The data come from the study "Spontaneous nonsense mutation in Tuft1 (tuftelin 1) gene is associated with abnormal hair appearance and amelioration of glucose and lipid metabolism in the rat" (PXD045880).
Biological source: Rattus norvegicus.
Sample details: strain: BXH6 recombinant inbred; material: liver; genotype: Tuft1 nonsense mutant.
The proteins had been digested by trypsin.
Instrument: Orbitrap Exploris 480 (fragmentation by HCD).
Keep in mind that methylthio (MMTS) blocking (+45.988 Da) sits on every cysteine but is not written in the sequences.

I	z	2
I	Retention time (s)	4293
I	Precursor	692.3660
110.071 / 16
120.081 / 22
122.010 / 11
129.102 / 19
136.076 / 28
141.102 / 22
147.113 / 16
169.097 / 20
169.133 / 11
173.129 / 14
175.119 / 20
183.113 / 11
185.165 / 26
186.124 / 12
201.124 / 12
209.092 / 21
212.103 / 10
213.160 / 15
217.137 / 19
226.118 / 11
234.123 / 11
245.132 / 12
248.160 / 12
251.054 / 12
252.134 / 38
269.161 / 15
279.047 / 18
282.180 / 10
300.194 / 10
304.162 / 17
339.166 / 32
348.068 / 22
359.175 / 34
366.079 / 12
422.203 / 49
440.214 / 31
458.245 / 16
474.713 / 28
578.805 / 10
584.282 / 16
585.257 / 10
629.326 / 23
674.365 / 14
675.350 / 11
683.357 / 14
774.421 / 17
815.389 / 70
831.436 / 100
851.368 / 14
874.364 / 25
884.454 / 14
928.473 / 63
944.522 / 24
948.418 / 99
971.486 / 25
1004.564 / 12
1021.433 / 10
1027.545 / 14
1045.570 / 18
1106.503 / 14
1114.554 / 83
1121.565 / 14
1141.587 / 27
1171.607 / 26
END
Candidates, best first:
1. [Gln->pyro-Glu]-QVQTIGFEHITK (confidence 99%)
Elemental formula: C63H98N16O19 | Error: -1.4 ppm | Neutral mass: 1382.717 Da | Residues whose order the peaks leave open: Q1-Q3, F7-I10
Fragment assignments: 831.436 y7 | 422.203 b4-H2O | 339.166 b3 | 440.214 b4 | 944.522 y8 | 120.081 Imm-F | 129.102 y1-H2O | 1045.570 y9 | 774.421 y6 | 147.113 y1 | 110.071 Imm-H | 683.357 precursor-H2O++ | 248.160 y2 | 183.113 a2 | 578.805 y10-NH3++
Probable second peptide in the scan: IMNVIGEPIDER (2+), giving 175.119 y1 | 245.132 b2 | 304.162 y2 | 359.175 b3 | 458.245 b4 | 629.326 y5 | 815.389 y7 | 928.473 y8 | 1027.545 y9 | 1141.587 y10